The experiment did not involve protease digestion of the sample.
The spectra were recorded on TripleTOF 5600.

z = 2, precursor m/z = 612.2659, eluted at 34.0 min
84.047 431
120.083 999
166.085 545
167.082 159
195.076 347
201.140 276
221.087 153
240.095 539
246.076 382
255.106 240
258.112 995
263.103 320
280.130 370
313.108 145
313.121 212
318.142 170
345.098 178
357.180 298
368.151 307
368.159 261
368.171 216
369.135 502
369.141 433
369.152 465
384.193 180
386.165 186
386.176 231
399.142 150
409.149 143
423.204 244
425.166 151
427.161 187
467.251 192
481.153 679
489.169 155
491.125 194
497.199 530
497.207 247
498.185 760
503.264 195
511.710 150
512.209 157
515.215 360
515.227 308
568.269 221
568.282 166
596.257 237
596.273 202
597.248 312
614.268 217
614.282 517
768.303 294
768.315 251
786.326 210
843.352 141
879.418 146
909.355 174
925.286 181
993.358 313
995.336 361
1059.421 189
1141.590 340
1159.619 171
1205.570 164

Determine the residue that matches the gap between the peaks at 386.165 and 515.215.
Peak-to-peak difference 129.050; matches glutamate (E), residue mass 129.043.

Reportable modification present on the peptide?
Negative.

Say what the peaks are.
immonium F 120.083 | b2 258.112 | b4-NH3 498.185 | y1 166.085 | b2-H2O 240.095 | b4-H2O 497.199 | b5 614.282 | b3-NH3 369.141 | y2 280.130 | b4 515.215 | y2-NH3 263.103 | b5-NH3 597.248 | int(QEV) 357.180 | b3-H2O 368.159 | b7-H2O 768.315 | b7 786.326 | b5-H2O 596.273 | b3 386.165 | b8 843.352

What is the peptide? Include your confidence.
{"QEQEVGDGTNF": "99%"}

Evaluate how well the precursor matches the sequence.
The error is +5.7 ppm, given a calculated m/z of 612.2624.

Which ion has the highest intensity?
The signal at m/z 120.083 is annotated immonium F: the immonium ion of phenylalanine.

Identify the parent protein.
T-complex protein 1 subunit theta (CCT8, P50990), residues 93 to 103.